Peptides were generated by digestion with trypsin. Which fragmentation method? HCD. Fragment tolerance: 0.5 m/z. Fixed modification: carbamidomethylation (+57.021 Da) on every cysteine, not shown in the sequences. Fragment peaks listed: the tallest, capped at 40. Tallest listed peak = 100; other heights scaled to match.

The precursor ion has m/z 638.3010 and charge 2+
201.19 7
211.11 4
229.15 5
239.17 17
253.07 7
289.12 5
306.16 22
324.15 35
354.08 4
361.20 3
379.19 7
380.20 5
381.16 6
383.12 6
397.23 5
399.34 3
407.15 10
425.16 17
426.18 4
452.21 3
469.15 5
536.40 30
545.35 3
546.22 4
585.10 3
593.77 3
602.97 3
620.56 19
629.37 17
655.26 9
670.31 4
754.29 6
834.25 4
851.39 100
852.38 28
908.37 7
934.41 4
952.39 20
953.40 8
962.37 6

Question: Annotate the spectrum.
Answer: 851.39: y6, 324.15: b3, 536.40: y8-18^2, 852.38: y6 isotope, 306.16: y2, 952.39: y7, 629.37: precursor-18^2, 425.16: b4, 407.15: b4-18, 655.26: y4, 754.29: y5, 469.15: y3, 289.12: y2-17, 397.23: a4, 934.41: y7-18, 452.21: y3-17, 545.35: y8^2

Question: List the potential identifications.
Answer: ADHTPVWYMR (99%)

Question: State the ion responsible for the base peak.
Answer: The m/z 851.39 peak is y6, meaning the last 6 residues (PVWYMR), charge 1+.

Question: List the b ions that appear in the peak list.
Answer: b3 and b4.